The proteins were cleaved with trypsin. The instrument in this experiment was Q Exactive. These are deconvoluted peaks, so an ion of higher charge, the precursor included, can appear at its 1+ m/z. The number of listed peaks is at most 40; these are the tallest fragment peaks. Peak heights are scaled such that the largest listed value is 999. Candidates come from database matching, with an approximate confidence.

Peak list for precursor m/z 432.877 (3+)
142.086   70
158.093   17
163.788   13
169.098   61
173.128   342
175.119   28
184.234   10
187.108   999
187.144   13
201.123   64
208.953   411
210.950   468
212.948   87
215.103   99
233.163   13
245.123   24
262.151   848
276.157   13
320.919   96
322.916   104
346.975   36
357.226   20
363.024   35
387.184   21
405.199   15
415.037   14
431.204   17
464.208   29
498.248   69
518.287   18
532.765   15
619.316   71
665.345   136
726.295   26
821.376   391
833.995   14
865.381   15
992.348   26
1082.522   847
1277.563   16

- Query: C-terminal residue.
  R (arginine).

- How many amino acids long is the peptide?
  Peptide length = 11 residues.

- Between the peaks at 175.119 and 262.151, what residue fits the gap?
  A residue mass of 87.032, that of serine (S), matches the observed gap of 87.032.

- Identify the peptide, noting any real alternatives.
  1. DVSIRFDSDSR: almost certain, 99%

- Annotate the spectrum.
  158.093 = y1-NH3+; 173.128 = internal SI-CO; 175.119 = y1+; 187.108 = a2+; 201.123 = internal SI; 215.103 = b2+; 245.123 = y2-NH3+; 262.151 = y2+; 357.226 = internal SIR; 464.208 = y4+; 498.248 = y8++; 532.765 = y9-H2O++; 865.381 = y7-NH3+; 1082.522 = y9+

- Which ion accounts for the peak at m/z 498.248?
  At m/z 498.248: y8++, corresponding to the last 8 residues (IRFDSDSR), charge 2+.